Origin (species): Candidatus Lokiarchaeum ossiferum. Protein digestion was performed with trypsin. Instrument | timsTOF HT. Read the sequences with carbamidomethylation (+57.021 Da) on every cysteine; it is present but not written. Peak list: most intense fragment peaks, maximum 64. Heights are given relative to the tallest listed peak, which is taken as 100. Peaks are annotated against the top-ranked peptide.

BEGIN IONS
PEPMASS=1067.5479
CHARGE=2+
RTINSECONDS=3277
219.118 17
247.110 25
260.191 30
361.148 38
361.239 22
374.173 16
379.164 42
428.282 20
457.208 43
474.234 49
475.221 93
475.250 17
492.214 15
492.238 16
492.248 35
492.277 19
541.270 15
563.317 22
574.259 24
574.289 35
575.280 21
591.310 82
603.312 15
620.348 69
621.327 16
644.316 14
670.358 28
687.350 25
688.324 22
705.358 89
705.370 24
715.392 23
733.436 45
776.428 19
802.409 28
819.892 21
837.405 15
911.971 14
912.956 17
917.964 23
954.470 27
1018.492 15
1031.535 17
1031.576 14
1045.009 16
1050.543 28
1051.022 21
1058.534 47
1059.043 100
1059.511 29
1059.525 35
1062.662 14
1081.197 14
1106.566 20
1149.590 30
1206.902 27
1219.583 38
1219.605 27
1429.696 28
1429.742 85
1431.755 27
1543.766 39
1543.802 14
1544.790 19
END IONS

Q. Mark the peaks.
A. 1059.043: precursor-NH3 2+, 475.221: b4-NH3, 705.358: b6, 1429.742: y12, 591.310: b5, 620.348: y5, 474.234: b4-H2O, 1058.534: precursor-H2O 2+, 733.436: y6, 379.164: b3, 1543.766: y13, 361.148: b3-H2O, 492.248: b4, 574.289: b5-NH3, 802.409: b7, 1219.605: y10, 687.350: b6-H2O, 563.317: a5, 688.324: b6-NH3, 361.239: y3, 492.277: y4, 475.250: y4-NH3, 603.312: y5-NH3

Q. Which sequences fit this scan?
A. QYSIVNPINEQDLQMTLK (very high, 99%)

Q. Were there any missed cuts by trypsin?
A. There are none.

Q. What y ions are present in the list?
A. y3, y4, y5, y6, y10, y12 and y13.

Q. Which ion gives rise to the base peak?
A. The signal at m/z 1059.043 corresponds to precursor-NH3 2+, namely the whole peptide after loss of ammonia.

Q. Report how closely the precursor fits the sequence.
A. The m/z calculates to 1067.5461, so the error is +1.7 ppm.